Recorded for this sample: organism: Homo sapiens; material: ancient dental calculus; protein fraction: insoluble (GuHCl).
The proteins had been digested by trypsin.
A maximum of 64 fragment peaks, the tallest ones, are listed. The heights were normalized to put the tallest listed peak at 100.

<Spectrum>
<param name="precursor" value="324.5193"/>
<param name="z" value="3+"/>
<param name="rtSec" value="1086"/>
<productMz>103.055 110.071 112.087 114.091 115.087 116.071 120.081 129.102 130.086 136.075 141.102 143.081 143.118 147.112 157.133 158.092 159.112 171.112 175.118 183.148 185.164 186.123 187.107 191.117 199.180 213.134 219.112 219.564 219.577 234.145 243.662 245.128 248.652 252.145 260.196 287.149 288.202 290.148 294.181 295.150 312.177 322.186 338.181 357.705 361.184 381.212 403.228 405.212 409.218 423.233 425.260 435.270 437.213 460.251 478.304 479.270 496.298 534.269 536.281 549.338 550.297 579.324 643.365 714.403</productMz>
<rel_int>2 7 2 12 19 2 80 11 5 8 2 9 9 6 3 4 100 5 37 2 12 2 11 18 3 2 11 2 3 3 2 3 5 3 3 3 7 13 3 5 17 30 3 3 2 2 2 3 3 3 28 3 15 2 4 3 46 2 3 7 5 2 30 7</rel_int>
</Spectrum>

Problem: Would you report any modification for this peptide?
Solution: No reportable modification.

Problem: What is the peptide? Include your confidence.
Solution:
* SVAAFAIHR [99%]

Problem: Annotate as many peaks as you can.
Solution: 110.071 (imm(H)), 112.087 (imm(R-NH3)), 115.087 (internal AA-CO), 120.081 (imm(F)), 143.081 (internal AA), 143.118 (internal VA-CO), 158.092 (y1-NH3), 159.112 (a2), 171.112 (internal VA), 175.118 (y1), 187.107 (b2), 191.117 (internal AF-CO), 213.134 (y3²⁺), 219.112 (internal AF), 248.652 (y4²⁺), 290.148 (internal AAF), 295.150 (y2-NH3), 312.177 (y2), 322.186 (y5²⁺), 357.705 (y6²⁺), 361.184 (internal AAFA), 425.260 (y3), 479.270 (y4-NH3), 496.298 (y4), 643.365 (y5), 714.403 (y6)

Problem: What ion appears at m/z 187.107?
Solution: The annotation at m/z 187.107 is b2, which stands for the first 2 residues (SV), charge 1+.

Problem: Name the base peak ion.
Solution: The peak at m/z 159.112 is assigned to a2, which represents the first 2 residues (SV), charge 1+, minus CO.

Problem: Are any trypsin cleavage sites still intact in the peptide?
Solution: No.

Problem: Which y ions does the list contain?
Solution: y1, y2, y3, y4, y5 and y6.